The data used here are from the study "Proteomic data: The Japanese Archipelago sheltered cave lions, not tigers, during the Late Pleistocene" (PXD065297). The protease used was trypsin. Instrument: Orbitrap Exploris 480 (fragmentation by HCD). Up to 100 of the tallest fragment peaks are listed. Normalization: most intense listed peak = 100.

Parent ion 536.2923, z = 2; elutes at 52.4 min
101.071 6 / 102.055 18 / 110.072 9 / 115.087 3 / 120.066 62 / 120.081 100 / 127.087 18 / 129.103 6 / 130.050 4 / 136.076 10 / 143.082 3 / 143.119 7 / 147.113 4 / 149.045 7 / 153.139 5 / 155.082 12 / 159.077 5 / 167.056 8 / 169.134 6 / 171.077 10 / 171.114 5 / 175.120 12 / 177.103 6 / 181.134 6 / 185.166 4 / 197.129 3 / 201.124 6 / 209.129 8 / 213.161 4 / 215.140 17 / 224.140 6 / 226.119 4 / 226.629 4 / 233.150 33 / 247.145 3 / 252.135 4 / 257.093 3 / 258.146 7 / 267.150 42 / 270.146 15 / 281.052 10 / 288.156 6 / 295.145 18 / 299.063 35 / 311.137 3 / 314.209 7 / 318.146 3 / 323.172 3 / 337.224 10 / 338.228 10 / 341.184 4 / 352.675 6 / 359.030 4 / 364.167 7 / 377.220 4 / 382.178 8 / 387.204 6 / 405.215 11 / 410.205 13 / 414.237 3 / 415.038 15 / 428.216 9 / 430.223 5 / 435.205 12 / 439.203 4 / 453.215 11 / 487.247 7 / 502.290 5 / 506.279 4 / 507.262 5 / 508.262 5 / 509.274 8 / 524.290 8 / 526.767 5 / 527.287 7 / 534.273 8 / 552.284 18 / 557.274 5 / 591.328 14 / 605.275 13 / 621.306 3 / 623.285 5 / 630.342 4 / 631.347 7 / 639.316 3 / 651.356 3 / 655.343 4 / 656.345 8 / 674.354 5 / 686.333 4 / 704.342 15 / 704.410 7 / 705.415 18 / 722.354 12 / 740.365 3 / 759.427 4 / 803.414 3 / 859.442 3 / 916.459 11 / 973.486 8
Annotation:
102.055 → y1-H2O
120.066 → y1
120.081 → imm(F)
143.119 → AV-CO internal
159.077 → SA internal
171.114 → AV internal
185.166 → VL-CO internal
201.124 → TV internal
213.161 → VL internal
215.140 → y2-H2O
233.150 → y2
258.146 → SAV internal
267.150 → a2
270.146 → VST-H2O internal
288.156 → VST internal
295.145 → b2
314.209 → y3-H2O
364.167 → b3-H2O
382.178 → b3
405.215 → FSAV internal
435.205 → b4-H2O
453.215 → b4
502.290 → y5-H2O
524.290 → a5
527.287 → p-H2O^2
534.273 → b5-H2O
552.284 → b5
621.306 → b6-H2O
639.316 → b6
722.354 → b7-H2O
740.365 → b7
759.427 → y8-H2O
Leading candidate: FFSAVSTVLT [0.99]
Precursor mass error: +4.9 ppm
Share of listed intensity explained: 49%
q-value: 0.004
Observed mass: 1070.570 Da
Cleavage: one end was not made by the enzyme
Residues the ladder does not order: none